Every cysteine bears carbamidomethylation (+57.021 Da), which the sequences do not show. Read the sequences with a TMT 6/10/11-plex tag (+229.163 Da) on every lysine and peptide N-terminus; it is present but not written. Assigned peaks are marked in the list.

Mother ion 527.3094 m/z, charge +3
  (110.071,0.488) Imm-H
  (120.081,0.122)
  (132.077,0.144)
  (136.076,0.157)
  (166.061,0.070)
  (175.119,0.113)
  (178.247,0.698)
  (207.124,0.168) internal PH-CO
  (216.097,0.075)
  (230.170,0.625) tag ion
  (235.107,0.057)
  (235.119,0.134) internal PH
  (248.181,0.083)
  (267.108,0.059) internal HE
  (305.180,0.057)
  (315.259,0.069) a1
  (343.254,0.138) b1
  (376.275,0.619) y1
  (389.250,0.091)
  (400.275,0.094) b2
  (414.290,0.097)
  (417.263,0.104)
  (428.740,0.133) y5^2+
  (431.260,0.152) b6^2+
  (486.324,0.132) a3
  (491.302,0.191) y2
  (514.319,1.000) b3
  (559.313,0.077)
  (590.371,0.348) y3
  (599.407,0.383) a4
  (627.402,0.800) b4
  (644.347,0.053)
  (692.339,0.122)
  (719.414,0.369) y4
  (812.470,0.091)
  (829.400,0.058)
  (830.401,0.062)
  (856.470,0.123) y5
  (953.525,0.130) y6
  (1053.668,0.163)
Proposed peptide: IGNLPHEVDK
P(correct): 99%
Mods: only the fixed ones
Calculated monoisotopic mass: 1578.9135 Da
Explained intensity: 71%
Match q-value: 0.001
Taxon: Homo sapiens
Precursor neutral mass: 1578.906 Da

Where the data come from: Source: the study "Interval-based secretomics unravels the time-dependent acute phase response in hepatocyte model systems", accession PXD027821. The analysed material came from Homo sapiens. The study measures time-resolved protein secretion of the hepatocyte cell lines HepG2 and HepaRG after acute-phase stimulation with IL1b or IL6, using short serum-free collection windows over several days. It also tests ADAM and matrix metalloprotease inhibitors, such as TAPI-0, for their effect on cell surface shedding. Samples were multiplexed with TMT labels. Conditions of this sample: material: secretome (cell culture supernatant). Cleavage enzyme: trypsin. MS used: Q Exactive.